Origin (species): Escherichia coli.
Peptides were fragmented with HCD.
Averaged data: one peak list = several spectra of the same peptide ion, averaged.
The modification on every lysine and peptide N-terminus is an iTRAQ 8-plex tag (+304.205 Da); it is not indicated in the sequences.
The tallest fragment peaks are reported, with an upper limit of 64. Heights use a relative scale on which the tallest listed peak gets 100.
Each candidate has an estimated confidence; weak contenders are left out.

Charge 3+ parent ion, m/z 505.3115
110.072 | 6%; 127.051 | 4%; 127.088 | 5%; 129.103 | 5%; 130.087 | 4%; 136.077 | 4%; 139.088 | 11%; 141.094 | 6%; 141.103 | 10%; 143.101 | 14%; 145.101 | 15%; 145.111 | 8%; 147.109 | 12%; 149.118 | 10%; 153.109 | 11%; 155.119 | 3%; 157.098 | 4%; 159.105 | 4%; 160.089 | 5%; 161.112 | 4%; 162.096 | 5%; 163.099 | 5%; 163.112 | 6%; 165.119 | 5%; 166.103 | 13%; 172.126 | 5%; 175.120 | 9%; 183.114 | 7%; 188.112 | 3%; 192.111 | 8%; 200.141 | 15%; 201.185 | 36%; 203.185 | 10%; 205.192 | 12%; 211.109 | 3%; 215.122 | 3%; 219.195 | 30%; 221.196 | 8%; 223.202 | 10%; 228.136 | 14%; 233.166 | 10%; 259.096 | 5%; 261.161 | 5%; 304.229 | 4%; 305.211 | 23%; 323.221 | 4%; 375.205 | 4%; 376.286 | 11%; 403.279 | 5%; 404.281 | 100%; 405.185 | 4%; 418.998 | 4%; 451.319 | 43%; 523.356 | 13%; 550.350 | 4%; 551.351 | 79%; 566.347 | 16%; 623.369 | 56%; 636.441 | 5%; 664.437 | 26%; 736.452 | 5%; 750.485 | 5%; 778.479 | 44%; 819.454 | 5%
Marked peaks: 404.28 = b1, 551.35 = b2, 623.37 = y3, 778.48 = b4, 451.32 = y1, 664.44 = b3, 305.21 = whole tag, 566.35 = y2, 200.14 = int(LN-CO), 228.14 = int(LN), 523.36 = a2, 376.29 = a1, 233.17 = int(FL-CO), 636.44 = a3, 261.16 = int(FL), 736.45 = y4, 750.49 = a4, 375.21 = int(FLN)
Best hit: VFLNIGDK [confident]
Chemical formula: C56[13C]14H116N16[15N]2O18; Backbone bonds with an ion: 7 of 7; Source protein: Pyruvate kinase II (pykA, P21599)